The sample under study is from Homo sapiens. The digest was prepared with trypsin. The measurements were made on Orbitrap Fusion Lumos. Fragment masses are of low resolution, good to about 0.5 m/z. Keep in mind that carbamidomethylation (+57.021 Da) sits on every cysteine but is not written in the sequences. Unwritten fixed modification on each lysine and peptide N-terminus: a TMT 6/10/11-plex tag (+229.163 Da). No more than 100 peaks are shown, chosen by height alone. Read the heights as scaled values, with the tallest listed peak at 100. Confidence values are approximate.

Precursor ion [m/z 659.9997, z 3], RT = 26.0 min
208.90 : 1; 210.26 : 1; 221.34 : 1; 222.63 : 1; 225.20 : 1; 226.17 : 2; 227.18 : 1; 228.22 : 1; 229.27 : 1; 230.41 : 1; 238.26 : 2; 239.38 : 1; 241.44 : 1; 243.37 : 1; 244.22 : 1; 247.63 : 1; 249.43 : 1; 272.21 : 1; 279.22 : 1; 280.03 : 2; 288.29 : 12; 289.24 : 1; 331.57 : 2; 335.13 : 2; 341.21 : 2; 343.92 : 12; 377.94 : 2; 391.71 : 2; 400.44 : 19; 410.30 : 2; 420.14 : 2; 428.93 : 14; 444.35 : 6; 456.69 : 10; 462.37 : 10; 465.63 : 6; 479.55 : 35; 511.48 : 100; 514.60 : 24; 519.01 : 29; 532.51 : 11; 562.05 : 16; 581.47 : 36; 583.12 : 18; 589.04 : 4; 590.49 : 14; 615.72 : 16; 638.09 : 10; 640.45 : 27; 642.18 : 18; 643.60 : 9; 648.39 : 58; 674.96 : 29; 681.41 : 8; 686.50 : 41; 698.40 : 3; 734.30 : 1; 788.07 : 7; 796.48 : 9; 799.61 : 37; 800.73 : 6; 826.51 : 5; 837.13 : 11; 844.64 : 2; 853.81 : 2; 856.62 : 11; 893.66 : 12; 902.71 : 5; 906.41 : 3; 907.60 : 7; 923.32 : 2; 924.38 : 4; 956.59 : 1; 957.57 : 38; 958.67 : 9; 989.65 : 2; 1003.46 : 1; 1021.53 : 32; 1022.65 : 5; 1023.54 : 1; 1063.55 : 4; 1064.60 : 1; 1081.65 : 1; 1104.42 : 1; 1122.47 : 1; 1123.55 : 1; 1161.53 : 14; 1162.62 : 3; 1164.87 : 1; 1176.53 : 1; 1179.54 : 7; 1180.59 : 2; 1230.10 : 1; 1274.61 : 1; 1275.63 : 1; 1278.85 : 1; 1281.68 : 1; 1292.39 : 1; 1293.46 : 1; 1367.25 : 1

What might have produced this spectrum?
{"TLNQLGTPQDS(ph)PELR": 0.99}

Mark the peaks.
288.29 = y2 +LR, 681.41 = y5 +S(ph)PE, 796.48 = y6 +D, 924.38 = y7 +Q, 1021.53 = y8 +P, 511.48 = y8^2, 562.05 = y9^2 +T, 1179.54 = y10 +G, 590.49 = y10^2, 444.35 = b2 +TL, 686.50 = b4 +NQ, 343.92 = b4^2, 799.61 = b5 +L, 856.62 = b6 +G, 428.93 = b6^2, 957.57 = b7 +T, 479.55 = b7^2, 902.71 = b14^2, 698.40 = y6-H3PO4, 826.51 = y7-H3PO4, 906.41 = y7-H2O, 462.37 = y8-H3PO4^2, 1081.65 = y10-H3PO4, 1161.53 = y10-H2O, 581.47 = y10-H2O^2, 638.09 = y11-H2O^2, 519.01 = b8-H2O^2, 583.12 = b9-H2O^2, 640.45 = b10-H2O^2, 837.13 = b13-H2O^2, 893.66 = b14-H2O^2, 400.44 = b5^2 or y3-NH3, 800.73 = b5 M+1, 958.67 = b7 M+1, 1022.65 = y8 M+1, 1162.62 = y10-H2O M+1, 1180.59 = y10 M+1

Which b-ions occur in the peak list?
b2, b4, b5, b6, b7 and b14.

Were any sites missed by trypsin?
No site was missed.